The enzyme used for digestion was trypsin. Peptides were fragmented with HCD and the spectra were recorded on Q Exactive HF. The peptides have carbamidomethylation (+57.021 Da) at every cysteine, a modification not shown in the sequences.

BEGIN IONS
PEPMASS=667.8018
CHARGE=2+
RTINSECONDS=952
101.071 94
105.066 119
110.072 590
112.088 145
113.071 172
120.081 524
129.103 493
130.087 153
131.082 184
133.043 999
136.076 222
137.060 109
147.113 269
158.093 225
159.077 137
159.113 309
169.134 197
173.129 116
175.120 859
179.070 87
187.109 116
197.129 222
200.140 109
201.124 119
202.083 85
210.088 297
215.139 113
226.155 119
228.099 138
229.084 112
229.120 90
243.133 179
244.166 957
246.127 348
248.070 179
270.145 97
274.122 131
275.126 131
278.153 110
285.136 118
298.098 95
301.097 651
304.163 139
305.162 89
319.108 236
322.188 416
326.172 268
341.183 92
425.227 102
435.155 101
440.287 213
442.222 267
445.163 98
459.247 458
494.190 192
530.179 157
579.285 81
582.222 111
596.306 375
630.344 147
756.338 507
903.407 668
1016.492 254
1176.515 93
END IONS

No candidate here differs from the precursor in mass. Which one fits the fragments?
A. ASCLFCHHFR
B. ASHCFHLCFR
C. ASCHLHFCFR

ASCLFCHHFR, option A.

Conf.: confident
Matched peaks: 110.072 = immonium H, 112.088 = immonium R-NH3, 120.081 = immonium F, 131.082 = a2, 133.043 = immonium C(cam), 158.093 = y1-NH3, 159.077 = b2, 175.120 = y1, 246.127 = int. CL-CO, 248.070 = int. SC, 274.122 = int. CL, 275.126 = int. HH, 285.136 = int. HF, 298.098 = int. CH, 301.097 = b3-H2O, 305.162 = y2-NH3, 319.108 = b3, 322.188 = y2, 435.155 = int. CHH, 442.222 = y3-NH3, 445.163 = int. FCH, 459.247 = y3, 579.285 = y4-NH3, 582.222 = int. FCHH, 596.306 = y4, 756.338 = y5, 903.407 = y6, 1016.492 = y7, 1176.515 = y8